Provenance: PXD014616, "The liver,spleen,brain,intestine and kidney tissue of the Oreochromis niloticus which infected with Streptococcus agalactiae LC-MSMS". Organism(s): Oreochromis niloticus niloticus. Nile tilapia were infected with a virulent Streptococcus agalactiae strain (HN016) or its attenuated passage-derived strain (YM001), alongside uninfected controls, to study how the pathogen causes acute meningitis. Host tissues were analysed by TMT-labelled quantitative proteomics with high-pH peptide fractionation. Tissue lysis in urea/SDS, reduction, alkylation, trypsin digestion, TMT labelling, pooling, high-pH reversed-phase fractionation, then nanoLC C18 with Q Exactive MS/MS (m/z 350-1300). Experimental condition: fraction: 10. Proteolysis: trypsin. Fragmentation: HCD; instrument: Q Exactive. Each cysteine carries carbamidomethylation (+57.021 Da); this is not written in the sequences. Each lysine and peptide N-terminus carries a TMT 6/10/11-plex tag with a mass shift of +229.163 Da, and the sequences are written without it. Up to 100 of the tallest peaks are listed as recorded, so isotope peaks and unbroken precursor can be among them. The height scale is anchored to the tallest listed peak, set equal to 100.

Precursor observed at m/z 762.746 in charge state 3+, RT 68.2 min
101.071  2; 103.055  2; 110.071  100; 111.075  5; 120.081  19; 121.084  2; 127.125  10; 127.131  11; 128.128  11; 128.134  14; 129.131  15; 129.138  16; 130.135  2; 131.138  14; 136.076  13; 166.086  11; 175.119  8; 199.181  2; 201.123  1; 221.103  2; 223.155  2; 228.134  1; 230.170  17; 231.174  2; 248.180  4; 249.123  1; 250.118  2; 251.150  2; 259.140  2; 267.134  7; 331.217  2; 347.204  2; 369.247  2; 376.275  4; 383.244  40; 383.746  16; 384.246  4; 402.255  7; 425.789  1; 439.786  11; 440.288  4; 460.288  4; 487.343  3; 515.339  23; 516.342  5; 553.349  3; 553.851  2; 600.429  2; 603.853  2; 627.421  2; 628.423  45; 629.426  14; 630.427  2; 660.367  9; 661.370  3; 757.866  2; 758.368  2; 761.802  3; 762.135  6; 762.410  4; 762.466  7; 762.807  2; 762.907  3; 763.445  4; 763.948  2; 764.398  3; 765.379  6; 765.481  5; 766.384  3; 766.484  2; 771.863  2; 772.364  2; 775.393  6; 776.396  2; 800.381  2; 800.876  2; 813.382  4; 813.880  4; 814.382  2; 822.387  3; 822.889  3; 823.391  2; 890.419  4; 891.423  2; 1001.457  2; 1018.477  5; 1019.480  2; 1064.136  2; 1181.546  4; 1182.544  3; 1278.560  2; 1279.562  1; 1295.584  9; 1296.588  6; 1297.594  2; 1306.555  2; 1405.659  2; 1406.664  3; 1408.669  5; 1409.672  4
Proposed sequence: TAIIHLINYQDDAELATR (99%)
Mods: only the fixed ones | Molecular formula: C98[13C]4H165N26[15N]O32 | Share of listed intensity explained: 78% | Bonds covered: 15 of 17 | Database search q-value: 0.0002 | Protein match: Junction plakoglobin a (JUP, I3KRC8) | Organism: Oreochromis niloticus | Observed mass: 2285.216 Da | Order not shown by the fragments: A13-E14, A16-T17
Peak annotations: 101.07 Imm-Q, 110.07 Imm-H, 111.08 Imm-H 13C, 127.13 reporter, 127.13 reporter, 128.13 reporter, 128.13 reporter, 129.13 reporter, 129.14 reporter, 130.14 reporter, 131.14 reporter, 136.08 Imm-Y, 175.12 y1, 223.16 internal-IH-CO, 228.13 internal-IN, 230.17 tag ion, 231.17 tag ion 13C, 251.15 internal-IH, 259.14 y2-NH3, 331.22 b1, 347.20 y3, 383.24 b5 2+, 383.75 b5 2+ 13C, 384.25 b5 2+ 13C2, 402.26 b2, 439.79 b6 2+, 440.29 b6 2+ 13C, 460.29 y4, 487.34 a3, 515.34 b3, 516.34 b3 13C, 553.35 b8 2+, 553.85 b8 2+ 13C, 600.43 a4, 628.42 b4, 629.43 b4 13C, 630.43 b4 13C2, 660.37 y6, 661.37 y6 13C, 758.37 y7-NH3, 765.48 b5, 766.48 b5 13C, 775.39 y7, 776.40 y7 13C, 890.42 y8, 891.42 y8 13C, 1001.46 y9-NH3, 1018.48 y9, 1019.48 y9 13C, 1181.55 y10, 1182.54 y10 13C, 1278.56 y11-NH3, 1279.56 y11-NH3 13C, 1295.58 y11, 1296.59 y11 13C, 1297.59 y11 13C2, 1408.67 y12, 1409.67 y12 13C